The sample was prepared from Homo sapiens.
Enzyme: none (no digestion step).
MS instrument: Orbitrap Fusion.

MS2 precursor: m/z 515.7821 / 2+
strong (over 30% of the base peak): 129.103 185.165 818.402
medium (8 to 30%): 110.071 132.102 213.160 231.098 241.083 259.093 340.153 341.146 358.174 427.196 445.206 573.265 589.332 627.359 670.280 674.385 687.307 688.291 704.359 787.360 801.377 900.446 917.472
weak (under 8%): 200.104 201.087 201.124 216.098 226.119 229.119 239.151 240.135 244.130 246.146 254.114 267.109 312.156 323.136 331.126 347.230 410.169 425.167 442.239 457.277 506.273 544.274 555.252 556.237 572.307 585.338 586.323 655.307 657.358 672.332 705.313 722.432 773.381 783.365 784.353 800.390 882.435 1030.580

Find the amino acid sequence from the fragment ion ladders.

Taking the precursor at m/z 515.7821 with its charge of 2+, we get a neutral mass of 1029.550 Da.

Reading the y ions from the C-terminus, with water plus a proton (19.018) as the start:
y1 132.102: +113.084 = L/I
y2 246.146: +114.044 = N
y? 589.332: +343.186 = residues not identified by this step
y? 704.359: +115.027 = D
y? 818.402: +114.043 = N
y? 917.472: +99.070 = V
Step from the last y ion to MH+: 113.08 = L/I

b series, read from the N-terminus, starting from a proton (1.007):
b2 213.160: +212.153 = a gap that fits L/I + V (order open)
b? 657.358: +444.198 = residues not identified by this step
Last b ion to MH+ minus water: 355.19 = residues not identified by this step

From b 657.358, y 589.332 and the neutral mass: 215.13 = a gap that fits K + S (order open)
From b 657.358, y 246.146 and the neutral mass: 128.06 = Q

These singly charged ions give only part of the sequence: LVND<gap 215.13>QNL. L = Leu or Ile.

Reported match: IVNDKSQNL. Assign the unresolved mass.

The gap of 215.13 is KS, calculated 215.127.
Total: 1029.545 Da calculated, 1029.550 Da from the precursor.

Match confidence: firm, 99%
Marked peaks:
132.102 y1
246.146 y2
589.332 y5
704.359 y6
818.402 y7
917.472 y8
213.160 b2
657.358 b6
229.119 y2-17
572.307 y5-17
800.390 y7-18
801.377 y7-17
900.446 y8-17
882.435 b8-17
185.165 a2
216.098 internal SQ
244.130 internal DK
358.174 internal NDK
445.206 internal NDKS